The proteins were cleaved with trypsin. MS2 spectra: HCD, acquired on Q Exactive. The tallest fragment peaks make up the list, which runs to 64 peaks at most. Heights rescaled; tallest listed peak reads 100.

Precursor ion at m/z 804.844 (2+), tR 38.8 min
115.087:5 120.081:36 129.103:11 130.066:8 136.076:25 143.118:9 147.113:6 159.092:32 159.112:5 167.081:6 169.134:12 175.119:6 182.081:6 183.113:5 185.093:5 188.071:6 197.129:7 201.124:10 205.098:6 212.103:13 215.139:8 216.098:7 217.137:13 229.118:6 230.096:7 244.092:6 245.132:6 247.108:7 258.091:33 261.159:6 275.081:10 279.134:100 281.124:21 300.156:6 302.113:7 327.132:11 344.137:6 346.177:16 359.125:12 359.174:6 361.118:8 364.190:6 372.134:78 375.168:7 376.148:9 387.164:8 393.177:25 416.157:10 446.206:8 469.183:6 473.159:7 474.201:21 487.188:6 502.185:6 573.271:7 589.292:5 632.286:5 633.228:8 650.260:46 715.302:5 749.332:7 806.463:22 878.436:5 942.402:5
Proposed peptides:
1) LMNDWAEVPC(cam)NPY, very strong
PTMs: carbamidomethylation on C10
Chemical formula: C71H101N17O22S2
Calculated mass: 1607.6749 Da
Share of listed intensity explained: 53%
Backbone bonds with an ion: 8 of 12
Neutral mass: 1607.673 Da
Cleavage: one end was not made by the enzyme
Ions assigned:
ion	m/z
y2	279.134
internal PC(cam)N	372.134
y5	650.260
imm W	159.092
imm Y	136.076
y3	393.177
b4	474.201
a2	217.137
internal NDW	416.157
y3-NH3	376.148
a4	446.206
internal MND	361.118
internal WAE	387.164
y5-NH3	633.228
y3-H2O	375.168
y6	749.332
b2	245.132
b3	359.174
internal AEV	300.156
internal PC(cam)NP	469.183
y1	182.081
b8-NH3	942.402